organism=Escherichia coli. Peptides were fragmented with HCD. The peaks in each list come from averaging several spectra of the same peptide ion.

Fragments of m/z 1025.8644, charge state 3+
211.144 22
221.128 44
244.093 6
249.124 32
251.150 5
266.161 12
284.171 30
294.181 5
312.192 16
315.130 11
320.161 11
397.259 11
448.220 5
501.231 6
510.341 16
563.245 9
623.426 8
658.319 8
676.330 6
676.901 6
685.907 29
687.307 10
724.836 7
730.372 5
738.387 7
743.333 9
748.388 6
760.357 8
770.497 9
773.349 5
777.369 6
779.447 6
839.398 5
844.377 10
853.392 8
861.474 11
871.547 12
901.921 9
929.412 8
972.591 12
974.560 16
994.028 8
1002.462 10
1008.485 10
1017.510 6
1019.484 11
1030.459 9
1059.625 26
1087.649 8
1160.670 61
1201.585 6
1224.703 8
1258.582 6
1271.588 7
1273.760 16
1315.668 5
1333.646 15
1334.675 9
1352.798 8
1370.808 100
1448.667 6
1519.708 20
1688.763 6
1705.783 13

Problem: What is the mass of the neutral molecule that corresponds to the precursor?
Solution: Subtract 1.00728 from the m/z and multiply the result by 3: 3074.571 Da.

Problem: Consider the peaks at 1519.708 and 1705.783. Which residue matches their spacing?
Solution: Subtraction gives 186.075, which matches the residue mass of tryptophan (W) (186.079).

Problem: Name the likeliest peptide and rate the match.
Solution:
- TFAQDLTNQKGEDAWPITSTTFILIHK (0.99)

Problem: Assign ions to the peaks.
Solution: 211.144: internal PI; 221.128: a2+; 244.093: internal QD; 249.124: b2+; 251.150: internal IH; 266.161: y2-H2O+; 284.171: y2+; 294.181: internal PIT-H2O; 312.192: internal PIT; 315.130: internal AQD; 320.161: b3+; 397.259: y3+; 448.220: b4+; 510.341: y4+; 563.245: b5+; 623.426: y5+; 658.319: b6-H2O+; 676.330: b6+; 676.901: y12-H2O++; 685.907: y12++; 724.836: b13++; 760.357: b14++; 770.497: y6+; 853.392: b15++; 871.547: y7+; 901.921: b16++; 972.591: y8+; 1002.462: b9-NH3+; 1019.484: b9+; 1059.625: y9+; 1160.670: y10+; 1273.760: y11+; 1333.646: b12+; 1352.798: y12-H2O+; 1370.808: y12+; 1448.667: b13+; 1519.708: b14+; 1688.763: b15-NH3+; 1705.783: b15+

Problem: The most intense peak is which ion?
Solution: What appears at m/z 1370.808 is y12+, namely the last 12 residues (PITSTTFILIHK), charge 1+.

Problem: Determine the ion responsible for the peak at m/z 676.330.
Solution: That peak, m/z 676.330, is b6+: the first 6 residues (TFAQDL), charge 1+.

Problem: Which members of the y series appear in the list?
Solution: y2, y3, y4, y5, y6, y7, y8, y9, y10, y11 and y12.

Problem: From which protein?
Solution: Phosphate-binding protein PstS (pstS, P0AG82), residues 261 to 287.